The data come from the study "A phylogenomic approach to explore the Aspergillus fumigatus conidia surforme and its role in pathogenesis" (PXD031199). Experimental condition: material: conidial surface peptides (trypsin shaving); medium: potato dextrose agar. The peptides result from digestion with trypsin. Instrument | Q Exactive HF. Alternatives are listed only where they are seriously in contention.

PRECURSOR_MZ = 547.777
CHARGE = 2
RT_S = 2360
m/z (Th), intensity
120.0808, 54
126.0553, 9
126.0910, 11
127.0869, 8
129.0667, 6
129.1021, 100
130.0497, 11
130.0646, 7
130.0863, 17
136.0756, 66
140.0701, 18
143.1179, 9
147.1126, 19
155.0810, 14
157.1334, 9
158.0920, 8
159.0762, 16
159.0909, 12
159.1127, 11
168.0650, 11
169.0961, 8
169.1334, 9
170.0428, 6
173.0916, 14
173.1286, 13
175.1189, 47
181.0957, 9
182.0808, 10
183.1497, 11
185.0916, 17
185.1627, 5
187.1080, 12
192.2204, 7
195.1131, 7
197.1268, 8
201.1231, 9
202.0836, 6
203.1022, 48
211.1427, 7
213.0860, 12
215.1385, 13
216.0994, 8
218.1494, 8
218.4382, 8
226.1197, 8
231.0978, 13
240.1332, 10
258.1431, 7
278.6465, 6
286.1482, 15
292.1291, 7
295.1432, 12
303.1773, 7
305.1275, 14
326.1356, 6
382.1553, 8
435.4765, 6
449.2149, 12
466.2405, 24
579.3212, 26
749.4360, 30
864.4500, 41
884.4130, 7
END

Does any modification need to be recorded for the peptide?
None to report.

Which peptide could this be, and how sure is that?
TEDGLIYQR [near certain]

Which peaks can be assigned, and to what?
136.08,Y immonium
203.10,a2
175.12,y1
864.45,y7
749.44,y6
579.32,y4
466.24,y3
286.15,y2-NH3
231.10,b2
213.09,b2-H2O
449.21,y3-NH3
158.09,y1-NH3
303.18,y2